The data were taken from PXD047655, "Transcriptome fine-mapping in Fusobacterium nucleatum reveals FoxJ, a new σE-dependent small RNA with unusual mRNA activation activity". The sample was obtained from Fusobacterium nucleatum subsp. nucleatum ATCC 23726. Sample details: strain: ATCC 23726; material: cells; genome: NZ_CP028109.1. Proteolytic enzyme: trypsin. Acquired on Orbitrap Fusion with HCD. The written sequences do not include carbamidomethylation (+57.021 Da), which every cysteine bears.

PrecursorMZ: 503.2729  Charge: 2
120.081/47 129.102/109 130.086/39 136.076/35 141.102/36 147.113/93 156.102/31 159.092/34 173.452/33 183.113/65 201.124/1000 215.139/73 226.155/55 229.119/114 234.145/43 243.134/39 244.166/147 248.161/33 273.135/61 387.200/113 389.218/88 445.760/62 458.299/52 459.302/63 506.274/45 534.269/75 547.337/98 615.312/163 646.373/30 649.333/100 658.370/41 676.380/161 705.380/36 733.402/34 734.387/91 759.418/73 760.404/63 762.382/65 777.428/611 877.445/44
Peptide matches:
* DLTERFPK	firm
Mods: none
Elemental formula: C45H72N12O14
Calculated monoisotopic mass: 1004.5291 Da
Precursor mass error: +2.1 ppm
Intensity explained: 81%
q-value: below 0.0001
Measured neutral mass: 1004.531 Da
Peak labels: 201.124 = a2 | 777.428 = y6 | 615.312 = b5 | 676.380 = y5 | 244.166 = y2 | 229.119 = b2 | 387.200 = internal TER | 129.102 = y1-H2O | 547.337 = y4 | 147.113 = y1 | 734.387 = a6 | 389.218 = y6++ | 534.269 = internal TERF | 759.418 = y6-H2O | 215.139 = internal LT | 762.382 = b6 | 760.404 = y6-NH3 | 445.760 = y7++ | 226.155 = y2-H2O | 120.081 = immonium F | 658.370 = y5-H2O | 130.086 = y1-NH3